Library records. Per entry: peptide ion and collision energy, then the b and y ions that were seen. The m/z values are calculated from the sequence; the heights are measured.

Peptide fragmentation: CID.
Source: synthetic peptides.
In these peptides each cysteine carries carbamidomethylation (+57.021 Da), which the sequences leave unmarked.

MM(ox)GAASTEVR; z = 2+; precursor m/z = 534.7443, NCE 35
175.119,3.0 [y1]
274.187,11.0 [y2]
279.083,16.0 [b2]
336.105,6.0 [b3]
367.196,1.0 [y7++]
403.230,5.0 [y3]
407.142,12.0 [b4]
469.224,17.0 [y9++]
478.179,9.0 [b5]
504.278,11.0 [y4]
565.211,1.0 [b6]
591.310,26.0 [y5]
662.347,36.0 [y6]
733.384,7.0 [y7]
790.405,100.0 [y8]
795.301,4.0 [b8]
894.370,2.0 [b9]
937.441,4.0 [y9]

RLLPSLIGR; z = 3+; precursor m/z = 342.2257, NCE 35
173.116,25.0 [y3++]
175.119,25.0 [y1]
229.658,37.5 [y4++]
232.140,100.0 [y2]
270.192,25.0 [b2]
284.184,25.0 [b5++]
321.700,25.0 [y6++]
345.224,50.0 [y3]
383.277,37.5 [b3]
397.268,100.0 [b7++]
458.309,25.0 [y4]
567.361,25.0 [b5]
680.445,37.5 [b6]

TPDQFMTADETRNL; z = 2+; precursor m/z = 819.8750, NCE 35
246.145,1.0 [y2]
314.135,4.0 [b3]
402.246,8.0 [y3]
409.704,3.0 [y7++]
442.193,22.0 [b4]
460.228,4.0 [y8++]
503.294,42.0 [y4]
525.748,5.0 [y9++]
589.262,27.0 [b5]
599.282,7.0 [y10++]
632.336,48.0 [y5]
663.311,3.0 [y11++]
697.306,28.0 [b12++]
720.302,21.0 [b6]
720.825,6.0 [y12++]
747.363,61.0 [y6]
754.328,67.0 [b13++]
769.351,28.0 [y13++]
892.387,8.0 [b8]
919.448,100.0 [y8]
1007.414,17.0 [b9]
1050.488,87.0 [y9]
1136.456,10.0 [b10]
1197.557,56.0 [y10]
1237.504,2.0 [b11]
1325.615,16.0 [y11]
1393.605,9.0 [b12]
1440.642,9.0 [y12]

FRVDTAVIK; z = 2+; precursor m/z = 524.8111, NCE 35
260.197,23.0 [y2]
304.177,3.0 [b2]
345.682,3.0 [b6++]
359.265,5.0 [y3]
395.216,4.0 [b7++]
403.245,2.0 [b3]
430.302,2.0 [y4]
451.758,2.0 [b8++]
518.272,35.0 [b4]
531.350,16.0 [y5]
619.320,3.0 [b5]
646.377,4.0 [y6]
690.357,24.0 [b6]
745.445,8.0 [y7]
789.425,100.0 [b7]
901.547,2.0 [y8]
902.509,62.0 [b8]

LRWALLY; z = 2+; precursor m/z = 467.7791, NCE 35
182.081,45.0 [y1]
270.192,4.0 [b2]
295.165,22.0 [y2]
377.242,27.0 [b6++]
408.249,6.0 [y3]
456.272,1.0 [b3]
527.309,8.0 [b4]
640.393,31.0 [b5]
665.366,5.0 [y5]
753.477,100.0 [b6]

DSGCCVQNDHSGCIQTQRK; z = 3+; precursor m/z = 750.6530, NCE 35
303.214,1.1 [y2]
330.693,1.1 [y5++]
387.235,2.1 [y6++]
420.118,5.3 [b4]
431.272,2.1 [y3]
467.250,1.1 [y7++]
495.761,4.3 [y8++]
532.320,8.5 [y4]
539.277,16.0 [y9++]
580.149,4.3 [b5]
607.807,16.0 [y10++]
630.722,1.1 [b11++]
659.233,5.3 [b12++]
660.379,8.5 [y5]
665.320,23.4 [y11++]
679.217,8.5 [b6]
722.341,45.8 [y12++]
739.248,19.2 [b13++]
773.463,4.3 [y6]
786.371,57.5 [y13++]
807.276,3.2 [b7]
835.905,61.7 [y14++]
859.819,2.1 [b15++]
915.920,100.0 [y15++]
921.319,2.1 [b8]
933.493,1.1 [y7]
990.515,3.2 [y8]
995.936,18.1 [y16++]
1024.446,34.0 [y17++]
1036.346,2.1 [b9]
1052.423,4.3 [b18++]
1077.547,2.1 [y9]
1173.405,2.1 [b10]
1214.606,4.3 [y10]

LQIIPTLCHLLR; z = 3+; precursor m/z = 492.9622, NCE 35
242.150,21.0 [b2]
355.234,7.0 [b3]
468.318,3.0 [b4]
505.284,48.0 [y8++]
538.346,1.0 [y4]
561.826,27.0 [y9++]
618.368,100.0 [y10++]
682.398,3.0 [y11++]
698.377,1.0 [y5]
1009.561,3.0 [y8]

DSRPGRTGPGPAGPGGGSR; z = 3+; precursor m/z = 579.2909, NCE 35
359.167,11.1 [b3]
530.268,22.2 [y6]
587.290,22.2 [y7]
680.839,11.1 [b15++]
689.353,100.0 [y16++]
737.861,22.2 [b17++]
755.379,11.1 [y9]
781.377,22.2 [b18++]

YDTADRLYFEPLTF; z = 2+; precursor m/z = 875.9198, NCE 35
267.134,5.0 [y2]
380.218,1.0 [y3]
477.271,49.0 [y4]
566.209,1.0 [b5]
573.267,1.0 [b9++]
606.313,14.0 [y5]
637.788,2.0 [b10++]
686.314,8.0 [b11++]
722.310,4.0 [b6]
736.875,5.0 [y12++]
742.856,19.0 [b12++]
753.382,10.0 [y6]
793.380,93.0 [b13++]
794.388,28.0 [y13++]
835.394,10.0 [b7]
916.445,5.0 [y7]
998.458,26.0 [b8]
1029.529,2.0 [y8]
1145.526,37.0 [b9]
1185.630,1.0 [y9]
1274.569,100.0 [b10]
1484.706,13.0 [b12]

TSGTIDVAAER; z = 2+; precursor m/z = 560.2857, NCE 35
175.119,7.0 [y1]
189.087,8.0 [b2]
246.108,5.0 [b3]
304.162,8.0 [y2]
347.156,15.0 [b4]
375.199,25.0 [y3]
387.211,4.0 [y7++]
437.735,2.0 [y8++]
446.236,46.0 [y4]
460.240,18.0 [b5]
466.246,8.0 [y9++]
509.762,4.0 [y10++]
545.304,26.0 [y5]
575.267,6.0 [b6]
660.331,100.0 [y6]
674.336,10.0 [b7]
745.373,9.0 [b8]
773.415,58.0 [y7]
816.410,3.0 [b9]
874.463,17.0 [y8]
931.484,54.0 [y9]
945.452,4.0 [b10]
1018.516,2.0 [y10]

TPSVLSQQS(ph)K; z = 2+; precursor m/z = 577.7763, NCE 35
199.108,29.0 [b2]
286.140,16.0 [b3]
314.111,8.0 [y2]
385.208,38.0 [b4]
435.210,5.0 [y7++]
442.170,6.0 [y3]
478.726,42.0 [y8++]
498.292,64.0 [b5]
527.252,32.0 [y9++]
570.228,25.0 [y4]
585.324,4.0 [b6]
657.260,100.0 [y5]
713.383,10.0 [b7]
770.344,85.0 [y6]
841.441,12.0 [b8]
869.413,14.0 [y7]
956.445,40.0 [y8]
1008.440,8.0 [b9]

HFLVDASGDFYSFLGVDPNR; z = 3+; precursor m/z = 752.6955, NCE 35
289.162,1.0 [y2]
300.659,2.0 [y5++]
306.661,2.0 [b5++]
329.169,2.0 [y6++]
342.179,7.0 [b6++]
385.695,5.0 [b7++]
386.215,27.0 [y3]
398.219,3.0 [b3]
414.206,2.0 [b8++]
459.246,2.0 [y8++]
471.719,4.0 [b9++]
497.287,4.0 [b4]
501.242,54.0 [y4]
502.762,13.0 [y9++]
545.254,7.0 [b10++]
584.293,4.0 [y10++]
600.310,15.0 [y5]
612.314,4.0 [b5]
626.785,11.0 [b11++]
657.331,73.0 [y6]
670.301,16.0 [b12++]
683.351,5.0 [b6]
715.341,10.0 [y12++]
743.852,39.0 [y13++]
770.416,17.0 [y7]
787.368,4.0 [y14++]
800.378,63.0 [b14++]
822.886,2.0 [y15++]
828.888,46.0 [b15++]
878.422,100.0 [b16++]
880.400,8.0 [y16++]
917.484,8.0 [y8]
929.934,6.0 [y17++]
935.936,30.0 [b17++]
942.432,10.0 [b9]
984.462,4.0 [b18++]
986.476,3.0 [y18++]
1004.516,10.0 [y9]
1041.484,11.0 [b19++]
1089.500,6.0 [b10]
1167.579,2.0 [y10]
1252.563,4.0 [b11]
1339.595,2.0 [b12]

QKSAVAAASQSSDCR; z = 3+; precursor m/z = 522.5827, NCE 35
328.690,10.3 [b7++]
335.150,27.6 [y2]
364.208,27.6 [b8++]
376.653,10.3 [y6++]
407.725,24.1 [b9++]
420.169,27.6 [y7++]
450.177,24.1 [y3]
455.688,13.8 [y8++]
471.754,62.1 [b10++]
491.206,6.9 [y9++]
514.298,3.4 [b5]
515.270,34.5 [b11++]
537.209,55.2 [y4]
558.786,17.2 [b12++]
585.336,6.9 [b6]
616.299,24.1 [b13++]
624.241,100.0 [y5]
656.373,13.8 [b7]
696.315,10.3 [b14++]
727.410,17.2 [b8]
752.299,24.1 [y6]
814.442,6.9 [b9]
839.331,17.2 [y7]